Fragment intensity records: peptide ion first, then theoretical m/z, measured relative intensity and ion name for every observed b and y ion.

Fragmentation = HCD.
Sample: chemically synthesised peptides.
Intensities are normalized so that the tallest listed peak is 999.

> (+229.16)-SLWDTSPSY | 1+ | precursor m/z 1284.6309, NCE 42
182.081	20	y1
269.113	40	y2
317.202	999	b1
366.166	50	y3
430.286	519	b2
616.366	140	b3
731.393	799	b4
832.440	60	b5
919.472	20	b6

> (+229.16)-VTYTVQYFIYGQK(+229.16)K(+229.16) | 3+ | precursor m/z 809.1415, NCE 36
329.239	579	b1
367.270	60	y2(2+)
376.276	500	y1
430.286	330	b2
431.300	130	y3(2+)
459.810	290	y4(2+)
541.342	480	y5(2+)
593.350	290	b3
597.884	230	y6(2+)
671.418	240	y7(2+)
694.397	699	b4
733.534	200	y2
752.950	210	y8(2+)
793.466	589	b5
816.979	200	y9(2+)
861.592	130	y3
866.514	120	y10(2+)
917.037	170	y11(2+)
918.614	749	y4
921.524	999	b6
998.569	120	y12(2+)
1025.574	90	b13(2+)
1049.093	290	y13(2+)
1081.677	899	y5
1084.588	509	b7
1194.761	380	y6
1231.656	370	b8
1341.829	280	y7
1344.740	150	b9
1504.893	130	y8
1507.803	40	b10
1632.951	70	y9
1732.020	30	y10

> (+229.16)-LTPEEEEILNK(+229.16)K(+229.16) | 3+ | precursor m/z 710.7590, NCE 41
343.254	999	b1
367.270	70	y2(2+)
376.276	400	y1
424.292	150	y3(2+)
444.302	839	b2
480.834	170	y4(2+)
537.376	180	y5(2+)
601.897	100	y6(2+)
666.419	70	y7(2+)
670.397	210	b4
730.940	90	y8(2+)
733.534	120	y2
795.461	50	y9(2+)
799.440	200	b5
843.988	360	y10(2+)
847.577	270	y3
878.001	40	b11(2+)
894.511	120	y11(2+)
928.482	160	b6
960.661	210	y4
1057.525	230	b7
1073.745	30	y5
1170.609	70	b8
1202.787	40	y6
1283.693	40	b9
1331.830	30	y7
1397.736	20	b10
1460.872	20	y8

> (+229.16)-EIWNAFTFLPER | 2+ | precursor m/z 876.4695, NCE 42
175.119	460	y1
304.162	20	y2
359.213	999	b1
401.214	250	y3
472.297	380	b2
514.298	80	y4
658.376	140	b3
661.367	50	y5
762.414	50	y6
772.419	260	b4
843.456	260	b5
909.483	40	y7
980.520	60	y8
990.525	70	b6
1091.572	50	b7
1094.563	50	y9
1238.641	10	b8
1280.642	50	y10
1393.726	40	y11

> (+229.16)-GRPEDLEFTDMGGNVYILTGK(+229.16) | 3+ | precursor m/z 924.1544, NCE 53
222.150	70	b2(2+)
287.192	140	b1
335.198	240	b4(2+)
376.276	240	y1
392.711	999	b5(2+)
433.297	470	y2
443.293	280	b2
449.253	130	b6(2+)
513.775	360	b7(2+)
534.345	390	y3
587.309	120	b8(2+)
637.833	40	b9(2+)
647.429	180	y4
669.388	150	b4
695.346	380	b10(2+)
760.513	40	y5
784.415	440	b5
897.499	40	b6
1026.542	150	b7
1389.685	80	b10

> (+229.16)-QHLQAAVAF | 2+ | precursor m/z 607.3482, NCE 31
166.086	50	y1
237.123	50	y2
358.229	10	b1
368.719	360	b4(2+)
404.237	849	b5(2+)
439.756	999	b6(2+)
489.290	130	b7(2+)
495.288	80	b2
524.809	40	b8(2+)
608.372	120	b3
736.430	60	b4
807.467	60	b5
878.505	130	b6
977.573	50	b7

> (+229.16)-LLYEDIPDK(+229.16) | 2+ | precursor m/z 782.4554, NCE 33
343.254	510	b1
376.276	791	y1
456.338	448	b2
588.355	989	y3
619.402	156	b3
701.440	572	y4
748.444	177	b4
816.466	187	y5
863.471	999	b5
945.509	114	y6
976.555	375	b6
1108.572	219	y7
1188.635	250	b8
1221.656	198	y8

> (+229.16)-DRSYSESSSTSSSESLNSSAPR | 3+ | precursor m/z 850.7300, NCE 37
175.119	170	y1
251.153	120	b2(2+)
272.172	400	y2
294.669	70	b3(2+)
343.209	180	y3
345.197	200	b1
376.200	30	b4(2+)
419.716	80	b5(2+)
430.241	250	y4
484.238	470	b6(2+)
501.298	30	b2
517.273	460	y5
527.754	240	b7(2+)
571.270	480	b8(2+)
614.786	609	b9(2+)
631.316	809	y6
665.310	500	b10(2+)
708.826	440	b11(2+)
744.400	420	y7
751.394	40	b4
752.342	330	b12(2+)
795.858	210	b13(2+)
831.432	999	y8
838.426	40	b5
860.379	410	b14(2+)
903.895	300	b15(2+)
960.474	490	y9
967.468	150	b6
1017.458	70	b17(2+)
1047.506	569	y10
1054.500	60	b7
1060.974	40	b18(2+)
1103.496	70	y21(2+)
1104.490	70	b19(2+)
1134.539	460	y11
1141.532	60	b8
1188.535	30	b21(2+)
1221.571	430	y12
1228.564	70	b9
1322.618	90	y13
1409.650	70	y14

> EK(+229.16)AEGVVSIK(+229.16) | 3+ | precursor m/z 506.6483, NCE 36
245.184	10	y2(2+)
288.700	10	y3(2+)
372.708	30	b5(2+)
376.276	699	y1
422.242	40	b6(2+)
487.308	230	b2
489.360	360	y2
515.293	20	b8(2+)
516.319	10	y8(2+)
558.345	130	b3
576.392	999	y3
675.460	440	y4
687.387	130	b4
744.409	370	b5
774.529	20	y5
831.550	50	y6
843.477	260	b6
942.546	20	b7

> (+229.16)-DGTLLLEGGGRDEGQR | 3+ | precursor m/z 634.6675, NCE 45
175.119	589	y1
245.124	10	y4(2+)
303.178	40	y2
345.197	180	b1
360.199	310	y3
402.219	110	b2
409.199	10	y7(2+)
437.710	20	y8(2+)
466.221	220	y9(2+)
489.242	410	y4
503.266	899	b3
530.742	20	y10(2+)
604.269	160	y5
616.350	999	b4
643.826	20	y12(2+)
649.867	10	b11(2+)
700.368	10	y13(2+)
707.380	30	b12(2+)
729.434	440	b5
771.902	20	b13(2+)
779.403	90	y15(2+)
842.518	50	b6
864.442	10	b15(2+)
931.434	30	y9
971.561	30	b7
1060.477	20	y10
1173.561	20	y11

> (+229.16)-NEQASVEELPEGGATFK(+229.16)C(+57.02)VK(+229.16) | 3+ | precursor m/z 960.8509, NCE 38
344.213	509	b1
376.276	999	y1
473.256	490	b2
475.344	180	y2
496.820	80	y4(2+)
570.354	160	y5(2+)
601.314	559	b3
620.878	150	y6(2+)
635.375	280	y3
656.397	100	y7(2+)
672.351	420	b4
684.907	80	y8(2+)
713.418	430	y9(2+)
759.383	599	b5
777.939	70	y10(2+)
826.466	939	y11(2+)
858.452	380	b6
883.008	210	y12(2+)
947.529	50	y13(2+)
987.494	450	b7
992.633	130	y4
1012.050	80	y14(2+)
1116.537	669	b8
1139.701	100	y5
1229.621	280	b9
1240.749	60	y6
1425.829	80	y9
1554.871	50	y10
1651.924	150	y11

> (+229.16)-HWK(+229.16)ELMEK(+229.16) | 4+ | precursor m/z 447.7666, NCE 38
184.118	100	b1(2+)
277.158	220	b2(2+)
304.194	509	b3(3+)
318.683	10	y3(2+)
347.208	999	b4(3+)
367.229	899	b1
376.276	669	y1
384.903	150	b5(3+)
455.787	490	b3(2+)
505.318	749	y2
520.308	889	b4(2+)
553.308	40	b2
576.850	180	b5(2+)
618.375	40	y6(2+)
636.359	320	y3
642.370	10	b6(2+)
749.443	50	y4
878.485	20	y5

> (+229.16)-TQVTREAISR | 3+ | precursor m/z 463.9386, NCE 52
175.119	969	y1
262.151	270	y2
331.218	729	b1
366.212	10	y6(2+)
375.235	140	y3
408.250	200	b5(2+)
416.735	10	y7(2+)
446.272	350	y4
459.276	999	b2
466.270	10	y8(2+)
472.772	130	b6(2+)
508.290	40	b7(2+)
558.345	150	b3
575.315	200	y5
659.393	80	b4
832.464	20	y7
944.536	10	b6

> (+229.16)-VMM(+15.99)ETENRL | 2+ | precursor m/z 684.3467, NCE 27
329.239	400	b1
402.246	999	y3
460.279	100	b2
607.315	100	b3
618.799	575	b8(2+)
632.336	400	y5
736.357	325	b4
761.379	50	y6
837.405	50	b5
966.447	599	b6
1039.455	225	y8
1080.490	75	b7